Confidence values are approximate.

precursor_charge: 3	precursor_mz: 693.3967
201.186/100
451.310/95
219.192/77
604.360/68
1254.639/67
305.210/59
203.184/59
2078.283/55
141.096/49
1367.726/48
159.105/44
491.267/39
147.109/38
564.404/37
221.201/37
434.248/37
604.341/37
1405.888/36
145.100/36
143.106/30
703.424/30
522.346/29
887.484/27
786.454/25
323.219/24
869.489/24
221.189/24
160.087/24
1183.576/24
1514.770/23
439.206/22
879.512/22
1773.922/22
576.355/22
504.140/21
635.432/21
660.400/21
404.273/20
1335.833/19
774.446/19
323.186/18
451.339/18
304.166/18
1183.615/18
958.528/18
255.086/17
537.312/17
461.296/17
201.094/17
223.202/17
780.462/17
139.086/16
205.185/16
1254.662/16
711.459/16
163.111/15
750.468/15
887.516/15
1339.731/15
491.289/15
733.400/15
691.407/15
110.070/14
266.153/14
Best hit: (itraq8)-YGREEMLALFLK(itraq8) (90%)
Chemical formula: C82[13C]14H156N22[15N]2O24S
Monoisotopic mass: 2077.1855 Da
Mass error: -8.3 ppm
Explained intensity: 21%
From protein: GRB10-interacting GYF protein 2 (Gigyf2, Q6Y7W8)
Residues: 43-54
Species: Mus musculus
Precursor neutral mass: 2077.168 Da
Order taken from the database: Y1-L7
Peaks accounted for: 451.310 = y1, 564.404 = y2, 711.459 = y3, 1183.615 = b7, 1254.639 = b8, 1367.726 = b9, 1514.770 = b10, 404.273 = y4-NH3^2+, 1339.731 = a9, 305.210 = tag ion

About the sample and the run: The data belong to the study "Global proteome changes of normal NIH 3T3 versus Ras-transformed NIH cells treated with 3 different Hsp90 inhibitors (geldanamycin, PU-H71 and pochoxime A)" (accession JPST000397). Sample source (organism): Mus musculus. The sample: material: cultured fibroblast cells; time: 24 h treatment; medium: DMEM with 10% fetal bovine serum; mixed in run: normal NIH-3T3 and Ras-transformed NIH-3T3 cells treated with vehicle (DMSO), geldanamycin, PU-H71 or pochoxime A. Protease: trypsin. Acquisition was done on TripleTOF 5600.